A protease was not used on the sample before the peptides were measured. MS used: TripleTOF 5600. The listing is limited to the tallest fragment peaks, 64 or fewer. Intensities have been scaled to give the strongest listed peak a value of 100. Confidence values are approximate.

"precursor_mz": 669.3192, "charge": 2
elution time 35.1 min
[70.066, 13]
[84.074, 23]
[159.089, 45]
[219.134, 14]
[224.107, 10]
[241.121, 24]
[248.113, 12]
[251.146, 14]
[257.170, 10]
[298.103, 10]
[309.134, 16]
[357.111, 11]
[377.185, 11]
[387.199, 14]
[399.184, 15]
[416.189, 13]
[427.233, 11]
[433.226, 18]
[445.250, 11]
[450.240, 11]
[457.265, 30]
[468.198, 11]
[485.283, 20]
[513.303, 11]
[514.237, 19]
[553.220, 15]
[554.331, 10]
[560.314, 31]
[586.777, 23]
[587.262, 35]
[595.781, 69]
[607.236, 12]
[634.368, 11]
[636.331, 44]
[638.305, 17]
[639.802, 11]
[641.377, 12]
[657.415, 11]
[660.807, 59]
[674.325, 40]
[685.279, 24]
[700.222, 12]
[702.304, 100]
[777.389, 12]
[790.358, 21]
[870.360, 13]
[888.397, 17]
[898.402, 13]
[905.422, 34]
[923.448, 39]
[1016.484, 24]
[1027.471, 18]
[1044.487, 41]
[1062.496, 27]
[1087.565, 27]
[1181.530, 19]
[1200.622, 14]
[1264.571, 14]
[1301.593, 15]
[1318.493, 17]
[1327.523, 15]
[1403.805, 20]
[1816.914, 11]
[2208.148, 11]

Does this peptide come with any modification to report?
None.

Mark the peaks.
450.24 → y3
636.33 → y4
923.45 → y7
1181.53 → y9
702.30 → b6
888.40 → b7
1044.49 → b8
586.78 → b9²⁺
433.23 → y3-NH3
905.42 → y7-H2O
685.28 → b6-NH3
870.36 → b7-H2O
1027.47 → b8-NH3
514.24 → b8-NH3²⁺
387.20 → a3
660.81 → precursor-NH3²⁺
159.09 → W immonium

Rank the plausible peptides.
- REESAEWRQF | very strong

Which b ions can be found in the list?
b6, b7, b8 and b9.

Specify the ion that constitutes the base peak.
The ion b6 accounts for m/z 702.304: the first 6 residues (REESAE), charge 1+.

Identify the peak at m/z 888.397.
m/z 888.397, ion b7, the first 7 residues (REESAEW), charge 1+.